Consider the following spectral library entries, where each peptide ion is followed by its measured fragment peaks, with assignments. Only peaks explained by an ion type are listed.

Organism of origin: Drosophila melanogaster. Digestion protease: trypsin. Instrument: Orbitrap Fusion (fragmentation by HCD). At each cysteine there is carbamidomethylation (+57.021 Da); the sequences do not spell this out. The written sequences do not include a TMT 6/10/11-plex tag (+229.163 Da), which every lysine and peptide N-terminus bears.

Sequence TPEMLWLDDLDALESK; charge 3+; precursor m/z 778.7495
159.091	76 "Imm-W"
201.123	9 "internal-LD-CO"
229.118	10 "internal-LD"
230.170	20 "whole tag"
243.134	4 "internal-LE"
272.175	11 "internal-LW-CO"
300.170	7 "internal-LW"
303.223	4 "a1"
331.217	22 "b1"
344.145	13 "internal-LDD"
376.275	20 "y1"
415.199	4 "internal-WLD"
459.173	4 "internal-DDLD"
463.307	47 "y2"
530.224	5 "internal-WLDD"
557.313	22 "b3"
574.340	7 "y3-H2O"
592.350	51 "y3"
660.359	7 "a4"
688.353	59 "b4"
705.433	26 "y4"
773.442	14 "a5"
776.470	17 "y5"
801.437	100 "b5"
873.488	7 "y6-H2O"
891.497	17 "y6"
959.521	6 "a6"
987.516	33 "b6"
1100.596	6 "b7"
1215.623	6 "b8"
1330.656	16 "b9"
Chance of being right: 99%

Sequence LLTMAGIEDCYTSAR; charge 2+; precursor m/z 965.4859
133.043	7 "Imm-C(cam)"
136.075	16 "Imm-Y"
158.092	10 "y1-NH3"
175.119	33 "y1"
230.170	100 "whole tag"
315.259	41 "a1"
333.188	6 "y3"
343.254	73 "b1"
417.209	6 "y4-NH3"
428.343	9 "a2"
434.236	6 "y4"
456.338	36 "b2"
539.375	8 "b3-H2O"
557.386	38 "b3"
660.430	6 "a4"
670.415	6 "b4-H2O"
688.426	24 "b4"
757.329	80 "y6"
759.463	21 "b5"
816.484	36 "b6"
872.356	17 "y7"
929.569	14 "b7"
1001.397	7 "y8"
1058.611	9 "b8"
1171.502	23 "y10"
1173.638	19 "b9"
1242.542	28 "y11"
1333.666	7 "b10"
1373.580	23 "y12"
1474.628	35 "y13"
1587.712	36 "y14"
Chance of being right: 99%